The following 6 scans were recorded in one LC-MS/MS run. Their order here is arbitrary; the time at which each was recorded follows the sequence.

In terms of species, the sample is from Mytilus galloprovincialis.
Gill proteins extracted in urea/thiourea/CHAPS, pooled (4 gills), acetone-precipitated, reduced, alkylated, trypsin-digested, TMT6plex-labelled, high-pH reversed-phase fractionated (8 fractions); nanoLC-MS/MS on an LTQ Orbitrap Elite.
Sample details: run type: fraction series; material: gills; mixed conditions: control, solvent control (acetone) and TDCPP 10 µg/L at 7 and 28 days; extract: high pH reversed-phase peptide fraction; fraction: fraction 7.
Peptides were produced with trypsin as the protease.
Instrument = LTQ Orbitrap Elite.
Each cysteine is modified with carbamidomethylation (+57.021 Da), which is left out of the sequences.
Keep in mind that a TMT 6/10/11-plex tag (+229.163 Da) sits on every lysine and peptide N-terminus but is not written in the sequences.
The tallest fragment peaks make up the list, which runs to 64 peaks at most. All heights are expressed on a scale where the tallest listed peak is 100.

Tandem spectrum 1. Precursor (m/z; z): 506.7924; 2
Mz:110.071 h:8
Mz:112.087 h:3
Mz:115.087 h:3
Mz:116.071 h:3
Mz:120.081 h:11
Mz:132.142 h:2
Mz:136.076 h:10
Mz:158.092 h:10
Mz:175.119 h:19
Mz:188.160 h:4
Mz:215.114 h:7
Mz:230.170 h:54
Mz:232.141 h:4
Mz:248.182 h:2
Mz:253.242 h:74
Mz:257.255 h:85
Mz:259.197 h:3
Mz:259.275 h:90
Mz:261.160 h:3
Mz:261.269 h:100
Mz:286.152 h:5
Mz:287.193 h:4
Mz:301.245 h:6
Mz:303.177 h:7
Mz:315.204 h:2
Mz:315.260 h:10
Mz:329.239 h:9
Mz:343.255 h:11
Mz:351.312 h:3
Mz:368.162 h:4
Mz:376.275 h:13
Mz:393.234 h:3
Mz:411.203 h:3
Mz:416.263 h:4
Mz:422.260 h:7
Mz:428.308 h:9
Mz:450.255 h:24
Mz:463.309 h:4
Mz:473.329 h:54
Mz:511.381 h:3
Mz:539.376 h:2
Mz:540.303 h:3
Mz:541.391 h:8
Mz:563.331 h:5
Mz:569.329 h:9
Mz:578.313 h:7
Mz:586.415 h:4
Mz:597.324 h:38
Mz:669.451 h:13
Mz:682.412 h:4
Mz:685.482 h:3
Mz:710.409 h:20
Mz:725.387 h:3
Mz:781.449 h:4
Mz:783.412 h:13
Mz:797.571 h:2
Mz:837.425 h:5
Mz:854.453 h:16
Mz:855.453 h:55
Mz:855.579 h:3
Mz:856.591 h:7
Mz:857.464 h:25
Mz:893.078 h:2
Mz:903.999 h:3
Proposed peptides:
#1 GYFLAGR, 0.99
Marked peaks: 175.119 y(1), 232.141 y(2), 303.177 y(3), 416.263 y(4), 563.331 y(5), 287.193 b(1), 450.255 b(2), 597.324 b(3), 710.409 b(4), 781.449 b(5), 158.092 y(1)-NH3, 215.114 y(2)-NH3, 286.152 y(3)-NH3, 259.197 a(1), 422.260 a(2), 569.329 a(3), 682.412 a(4), 112.087 imm(R-NH3), 120.081 imm(F), 136.076 imm(Y), 230.170 whole tag
Retention time: 97.2 min

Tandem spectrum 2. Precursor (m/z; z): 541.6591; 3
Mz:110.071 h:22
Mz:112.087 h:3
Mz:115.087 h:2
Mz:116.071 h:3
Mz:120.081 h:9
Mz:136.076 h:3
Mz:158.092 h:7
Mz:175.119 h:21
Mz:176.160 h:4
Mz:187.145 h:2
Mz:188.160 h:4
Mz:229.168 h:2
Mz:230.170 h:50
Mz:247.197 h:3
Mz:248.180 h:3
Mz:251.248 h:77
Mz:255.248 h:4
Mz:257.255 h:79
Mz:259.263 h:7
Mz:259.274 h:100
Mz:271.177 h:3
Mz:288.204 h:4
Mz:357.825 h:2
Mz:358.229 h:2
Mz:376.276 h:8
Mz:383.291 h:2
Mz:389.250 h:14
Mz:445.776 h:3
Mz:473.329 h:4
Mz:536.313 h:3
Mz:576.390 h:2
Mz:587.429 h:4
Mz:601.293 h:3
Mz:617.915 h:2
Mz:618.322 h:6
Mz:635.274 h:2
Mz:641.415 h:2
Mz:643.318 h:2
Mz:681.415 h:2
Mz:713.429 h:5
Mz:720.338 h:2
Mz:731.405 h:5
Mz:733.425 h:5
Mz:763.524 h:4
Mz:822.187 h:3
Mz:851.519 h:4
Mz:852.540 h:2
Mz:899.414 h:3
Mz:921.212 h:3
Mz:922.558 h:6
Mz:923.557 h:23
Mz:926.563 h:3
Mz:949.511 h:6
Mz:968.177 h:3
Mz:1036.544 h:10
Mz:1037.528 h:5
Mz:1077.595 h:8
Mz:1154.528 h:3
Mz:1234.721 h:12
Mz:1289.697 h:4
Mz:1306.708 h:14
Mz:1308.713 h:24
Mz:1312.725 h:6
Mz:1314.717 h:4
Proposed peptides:
#1 KSAFINDTLR, 0.99
Marked peaks: 175.119 y(1), 288.204 y(2), 389.250 y(3), 618.322 y(5), 731.405 y(6), 949.511 y(8), 1036.544 y(9), 587.429 b(1), 1234.721 b(7), 158.092 y(1)-NH3, 271.177 y(2)-NH3, 601.293 y(5)-NH3, 112.087 imm(R-NH3), 120.081 imm(F), 230.170 whole tag
Retention time: 94.7 min

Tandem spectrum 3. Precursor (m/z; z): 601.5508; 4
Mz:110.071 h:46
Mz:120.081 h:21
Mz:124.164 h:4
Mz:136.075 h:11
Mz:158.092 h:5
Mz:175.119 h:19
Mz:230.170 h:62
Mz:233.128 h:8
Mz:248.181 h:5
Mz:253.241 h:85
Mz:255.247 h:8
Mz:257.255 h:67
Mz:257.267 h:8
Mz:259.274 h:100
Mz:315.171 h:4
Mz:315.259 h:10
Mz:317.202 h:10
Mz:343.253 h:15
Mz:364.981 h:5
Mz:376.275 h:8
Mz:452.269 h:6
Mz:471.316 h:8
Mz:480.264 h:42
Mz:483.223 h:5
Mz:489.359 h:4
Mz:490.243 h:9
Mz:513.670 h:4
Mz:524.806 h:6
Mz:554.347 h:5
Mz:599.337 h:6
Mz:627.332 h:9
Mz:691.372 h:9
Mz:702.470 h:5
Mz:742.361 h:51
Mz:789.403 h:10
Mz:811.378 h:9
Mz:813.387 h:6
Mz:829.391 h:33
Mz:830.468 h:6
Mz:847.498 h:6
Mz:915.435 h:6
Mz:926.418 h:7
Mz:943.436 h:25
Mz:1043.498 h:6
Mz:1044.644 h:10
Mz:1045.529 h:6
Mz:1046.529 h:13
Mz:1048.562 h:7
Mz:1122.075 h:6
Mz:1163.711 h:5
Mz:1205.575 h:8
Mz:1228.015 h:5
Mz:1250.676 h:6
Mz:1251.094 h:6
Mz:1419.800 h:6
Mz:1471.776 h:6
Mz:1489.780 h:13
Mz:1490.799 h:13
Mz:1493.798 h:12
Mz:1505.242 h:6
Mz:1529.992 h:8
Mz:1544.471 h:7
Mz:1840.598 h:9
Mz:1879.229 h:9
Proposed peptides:
#1 SYFDSNPYHTDKPMSR, 0.99
Marked peaks: 175.119 y(1), 490.243 y(4), 847.498 y(5), 317.202 b(1), 480.264 b(2), 627.332 b(3), 742.361 b(4), 829.391 b(5), 943.436 b(6), 158.092 y(1)-NH3, 830.468 y(5)-NH3, 811.378 b(5)-H2O, 452.269 a(2), 599.337 a(3), 915.435 a(6), 110.071 imm(H), 120.081 imm(F), 136.075 imm(Y), 230.170 whole tag
Retention time: 91.6 min

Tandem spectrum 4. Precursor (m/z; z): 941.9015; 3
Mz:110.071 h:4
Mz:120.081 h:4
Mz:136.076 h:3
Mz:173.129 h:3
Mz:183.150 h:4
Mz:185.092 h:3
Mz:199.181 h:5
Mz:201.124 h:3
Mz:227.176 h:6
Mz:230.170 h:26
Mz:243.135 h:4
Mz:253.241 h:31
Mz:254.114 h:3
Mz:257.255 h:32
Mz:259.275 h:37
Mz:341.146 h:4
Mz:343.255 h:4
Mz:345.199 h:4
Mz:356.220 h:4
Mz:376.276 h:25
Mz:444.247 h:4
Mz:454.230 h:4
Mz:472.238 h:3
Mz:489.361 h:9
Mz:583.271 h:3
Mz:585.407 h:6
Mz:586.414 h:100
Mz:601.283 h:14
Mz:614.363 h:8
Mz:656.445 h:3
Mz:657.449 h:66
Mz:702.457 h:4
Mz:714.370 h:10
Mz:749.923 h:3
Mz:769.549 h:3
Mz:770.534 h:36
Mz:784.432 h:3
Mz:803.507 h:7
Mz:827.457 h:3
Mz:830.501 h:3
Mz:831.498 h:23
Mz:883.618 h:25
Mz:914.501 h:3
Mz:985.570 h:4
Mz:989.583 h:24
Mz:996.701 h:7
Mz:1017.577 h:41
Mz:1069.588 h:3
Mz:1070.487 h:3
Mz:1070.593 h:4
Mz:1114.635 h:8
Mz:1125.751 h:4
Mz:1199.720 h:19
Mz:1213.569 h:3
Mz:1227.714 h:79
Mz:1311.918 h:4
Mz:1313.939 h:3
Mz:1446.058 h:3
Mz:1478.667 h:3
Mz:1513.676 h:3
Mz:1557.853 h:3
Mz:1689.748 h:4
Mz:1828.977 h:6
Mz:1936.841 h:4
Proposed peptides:
#1 DKEWPLPSSSLEIIIAPLK, 0.99
Marked peaks: 376.276 y(1), 489.361 y(2), 586.414 y(3), 657.449 y(4), 770.534 y(5), 883.618 y(6), 996.701 y(7), 1125.751 y(8), 345.199 b(1), 702.457 b(2), 831.498 b(3), 1017.577 b(4), 1114.635 b(5), 1227.714 b(6), 614.363 b(6)²⁺, 749.923 b(9)²⁺, 914.501 b(12)²⁺, 784.432 b(10)-H2O²⁺, 803.507 a(3), 989.583 a(4), 1199.720 a(6), 173.129 internal-SL-CO, 185.092 internal-PS, 199.181 internal-II-CO, 201.124 internal-SL, 227.176 internal-II, 243.135 internal-LE, 356.220 internal-LEI, 472.238 internal-PSSSL, 601.283 internal-PSSSLE, 230.170 whole tag
Retention time: 206.3 min

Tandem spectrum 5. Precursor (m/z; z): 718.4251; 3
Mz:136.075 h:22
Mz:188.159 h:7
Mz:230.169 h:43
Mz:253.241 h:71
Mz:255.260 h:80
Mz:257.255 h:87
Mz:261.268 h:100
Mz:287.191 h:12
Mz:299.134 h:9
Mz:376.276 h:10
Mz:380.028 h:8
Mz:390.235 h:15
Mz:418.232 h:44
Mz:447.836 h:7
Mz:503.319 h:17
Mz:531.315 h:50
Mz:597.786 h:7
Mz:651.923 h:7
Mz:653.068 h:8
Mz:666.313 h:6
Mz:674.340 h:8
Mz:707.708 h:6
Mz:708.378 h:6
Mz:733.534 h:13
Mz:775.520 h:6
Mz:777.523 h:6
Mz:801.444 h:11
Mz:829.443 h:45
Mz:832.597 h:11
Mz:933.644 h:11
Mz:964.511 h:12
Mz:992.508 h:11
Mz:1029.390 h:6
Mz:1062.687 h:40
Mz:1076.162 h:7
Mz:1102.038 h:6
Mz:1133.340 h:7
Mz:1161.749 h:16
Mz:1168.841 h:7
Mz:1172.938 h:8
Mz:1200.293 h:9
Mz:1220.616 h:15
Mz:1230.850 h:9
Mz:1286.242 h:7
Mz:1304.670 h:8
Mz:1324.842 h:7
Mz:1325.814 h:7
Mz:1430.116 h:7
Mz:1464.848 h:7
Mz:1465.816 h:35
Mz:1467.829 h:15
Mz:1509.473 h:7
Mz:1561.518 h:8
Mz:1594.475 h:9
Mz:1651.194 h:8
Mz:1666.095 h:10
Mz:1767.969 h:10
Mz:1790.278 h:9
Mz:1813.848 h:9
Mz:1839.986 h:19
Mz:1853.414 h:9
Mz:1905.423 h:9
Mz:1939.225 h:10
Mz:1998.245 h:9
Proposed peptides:
#1 GMLPSNYVETVKK, 0.99
Marked peaks: 376.276 y(1), 733.534 y(2), 832.597 y(3), 933.644 y(4), 1062.687 y(5), 1161.749 y(6), 287.191 b(1), 418.232 b(2), 531.315 b(3), 829.443 b(6), 992.508 b(7), 1220.616 b(9), 390.235 a(2), 503.319 a(3), 801.444 a(6), 964.511 a(7), 299.134 internal-PSN, 136.075 imm(Y), 230.169 whole tag
Retention time: 120.9 min

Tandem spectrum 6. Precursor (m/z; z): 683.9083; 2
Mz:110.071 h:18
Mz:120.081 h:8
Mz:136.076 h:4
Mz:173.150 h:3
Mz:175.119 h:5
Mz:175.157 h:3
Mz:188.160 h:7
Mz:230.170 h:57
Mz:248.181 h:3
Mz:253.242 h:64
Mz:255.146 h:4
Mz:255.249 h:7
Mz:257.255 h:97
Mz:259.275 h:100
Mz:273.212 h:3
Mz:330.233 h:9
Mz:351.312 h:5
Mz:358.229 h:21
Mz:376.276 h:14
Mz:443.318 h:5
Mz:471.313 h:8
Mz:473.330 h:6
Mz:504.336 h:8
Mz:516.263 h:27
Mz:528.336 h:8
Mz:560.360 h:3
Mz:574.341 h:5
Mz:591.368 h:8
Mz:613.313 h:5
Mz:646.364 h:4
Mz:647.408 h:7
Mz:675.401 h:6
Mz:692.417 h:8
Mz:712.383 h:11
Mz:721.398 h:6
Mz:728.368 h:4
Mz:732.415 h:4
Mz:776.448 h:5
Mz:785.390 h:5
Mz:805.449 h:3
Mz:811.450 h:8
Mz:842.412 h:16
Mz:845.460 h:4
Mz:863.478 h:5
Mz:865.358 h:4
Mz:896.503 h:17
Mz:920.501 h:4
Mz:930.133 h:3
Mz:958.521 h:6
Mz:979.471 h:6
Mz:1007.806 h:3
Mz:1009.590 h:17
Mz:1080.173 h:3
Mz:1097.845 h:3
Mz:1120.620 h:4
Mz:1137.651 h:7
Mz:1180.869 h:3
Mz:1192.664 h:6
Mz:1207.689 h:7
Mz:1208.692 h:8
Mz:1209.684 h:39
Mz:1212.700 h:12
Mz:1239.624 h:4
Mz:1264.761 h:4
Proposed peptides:
#1 QLGFTSGAK, 0.99
Marked peaks: 376.276 y(1), 504.336 y(3), 591.368 y(4), 692.417 y(5), 896.503 y(7), 1009.590 y(8), 358.229 b(1), 471.313 b(2), 528.336 b(3), 675.401 b(4), 776.448 b(5), 863.478 b(6), 920.501 b(7), 574.341 y(4)-NH3, 845.460 b(6)-H2O, 330.233 a(1), 443.318 a(2), 647.408 a(4), 120.081 imm(F), 230.170 whole tag
Retention time: 95.8 min